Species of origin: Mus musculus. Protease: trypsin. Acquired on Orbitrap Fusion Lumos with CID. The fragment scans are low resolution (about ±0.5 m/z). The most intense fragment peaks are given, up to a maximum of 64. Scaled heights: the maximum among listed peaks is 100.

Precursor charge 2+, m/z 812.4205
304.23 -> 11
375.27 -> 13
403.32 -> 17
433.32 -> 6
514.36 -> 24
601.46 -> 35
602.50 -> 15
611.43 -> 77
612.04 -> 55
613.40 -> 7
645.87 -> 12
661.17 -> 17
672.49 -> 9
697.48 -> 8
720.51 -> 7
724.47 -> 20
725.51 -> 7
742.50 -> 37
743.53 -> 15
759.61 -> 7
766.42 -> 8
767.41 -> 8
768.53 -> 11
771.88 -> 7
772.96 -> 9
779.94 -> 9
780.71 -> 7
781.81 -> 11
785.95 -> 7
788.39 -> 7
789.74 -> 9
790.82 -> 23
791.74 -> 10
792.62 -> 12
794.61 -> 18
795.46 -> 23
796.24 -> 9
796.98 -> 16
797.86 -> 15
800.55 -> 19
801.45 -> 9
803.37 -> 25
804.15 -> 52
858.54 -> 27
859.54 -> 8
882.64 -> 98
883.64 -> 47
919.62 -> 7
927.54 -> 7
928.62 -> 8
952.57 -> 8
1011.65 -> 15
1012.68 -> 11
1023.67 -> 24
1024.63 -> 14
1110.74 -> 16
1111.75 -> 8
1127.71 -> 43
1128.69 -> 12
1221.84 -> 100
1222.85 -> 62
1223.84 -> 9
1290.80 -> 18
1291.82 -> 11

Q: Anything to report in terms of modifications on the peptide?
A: Nope.

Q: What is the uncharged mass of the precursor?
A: Result 1622.826 Da; calc: (m/z − 1.00728) × 2.

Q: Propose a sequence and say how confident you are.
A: TSDVPLEPLASPNQR
Match confidence: near certain, 99%

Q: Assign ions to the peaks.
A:
y11: 1221.84
y8: 882.64
y11++: 611.43
y11 iso1: 1222.85
y8 iso1: 883.64
b7: 742.50
y5: 601.46
parent-H2O++: 803.37
b10: 1023.67
y4: 514.36
b7-H2O: 724.47
y12++: 661.17
b4: 403.32
b11: 1110.74
b7 iso1: 743.53
y5 iso1: 602.50
y9: 1011.65
b10 iso1: 1024.63
a4: 375.27
b3: 304.23
y7-NH3: 768.53
y9 iso1: 1012.68
y6: 672.49
b11 iso1: 1111.75
b9: 952.57
b6: 613.40

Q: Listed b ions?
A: b3, b4, b6, b7, b9, b10 and b11.

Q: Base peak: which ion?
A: The signal at m/z 1221.84 corresponds to y11, namely the last 11 residues (PLEPLASPNQR), charge 1+.

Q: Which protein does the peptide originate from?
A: Family with sequence similarity 171, member A1 (Fam171a1, A2ATK9), residues 839 to 853.

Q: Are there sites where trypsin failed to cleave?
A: No missed cleavages.